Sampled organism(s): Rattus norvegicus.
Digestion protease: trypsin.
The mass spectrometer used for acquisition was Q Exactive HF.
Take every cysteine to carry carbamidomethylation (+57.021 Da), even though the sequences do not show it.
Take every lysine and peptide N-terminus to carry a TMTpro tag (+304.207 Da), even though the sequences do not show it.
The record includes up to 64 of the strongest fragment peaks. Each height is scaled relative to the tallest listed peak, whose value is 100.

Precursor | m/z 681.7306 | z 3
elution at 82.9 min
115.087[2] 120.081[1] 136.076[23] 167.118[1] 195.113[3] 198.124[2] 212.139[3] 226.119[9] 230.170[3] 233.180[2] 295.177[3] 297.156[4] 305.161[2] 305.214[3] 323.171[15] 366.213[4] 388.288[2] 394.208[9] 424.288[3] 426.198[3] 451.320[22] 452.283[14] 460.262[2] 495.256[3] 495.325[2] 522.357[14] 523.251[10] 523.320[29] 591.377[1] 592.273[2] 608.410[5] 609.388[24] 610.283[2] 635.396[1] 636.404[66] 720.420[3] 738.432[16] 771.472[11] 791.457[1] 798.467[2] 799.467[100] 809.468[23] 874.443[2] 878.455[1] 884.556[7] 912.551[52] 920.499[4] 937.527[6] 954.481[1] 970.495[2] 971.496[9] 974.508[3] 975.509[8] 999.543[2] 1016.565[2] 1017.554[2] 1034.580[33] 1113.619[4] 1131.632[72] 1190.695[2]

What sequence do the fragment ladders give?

Precursor m/z = 681.7306, charge = 3+, neutral mass = 2042.170 Da.

Take water plus a proton (19.018) as the start and read the y series from the C-terminus:
y1 451.320: +432.302 = K(+304.21)
y2 522.357: +71.037 = A
y3 609.388: +87.031 = S
y4 738.432: +129.044 = E
y5 809.468: +71.036 = A
y6 937.527: +128.059 = Q
y7 1034.580: +97.053 = P
y8 1131.632: +97.052 = P
From the last y ion up to MH+: 911.55 = a gap that this step does not resolve

b series, read from the N-terminus, beginning at a proton (1.007):
b1 452.283: +451.276 = F with the terminal +304.21
b2 523.320: +71.037 = A
b3 636.404: +113.084 = L/I
b4 799.467: +163.063 = Y
b5 912.551: +113.084 = L/I

Match = FAIYLPPQAESAK, mass (calc.) = 2042.170 Da. These steps cannot tell L from I.

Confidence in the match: confident
Peak identities: [(120.081, "imm(F)"), (136.076, "imm(Y)"), (167.118, "internal-PP-CO"), (195.113, "internal-PP"), (198.124, "internal-PQ-CO"), (226.119, "internal-PQ"), (297.156, "internal-PQA"), (305.214, "cleaved tag"), (323.171, "internal-PPQ"), (394.208, "internal-PPQA"), (424.288, "a1"), (426.198, "internal-PQAE"), (451.320, "y1"), (452.283, "b1"), (460.262, "y6-H2O(2+)"), (495.325, "a2"), (522.357, "y2"), (523.251, "internal-PPQAE"), (523.320, "b2"), (591.377, "y3-H2O"), (608.410, "a3"), (609.388, "y3"), (610.283, "internal-PPQAES"), (636.404, "b3"), (720.420, "y4-H2O"), (738.432, "y4"), (771.472, "a4"), (791.457, "y5-H2O"), (799.467, "b4"), (809.468, "y5"), (884.556, "a5"), (912.551, "b5"), (920.499, "y6-NH3"), (937.527, "y6"), (1016.565, "y7-H2O"), (1017.554, "y7-NH3"), (1034.580, "y7"), (1113.619, "y8-H2O"), (1131.632, "y8")]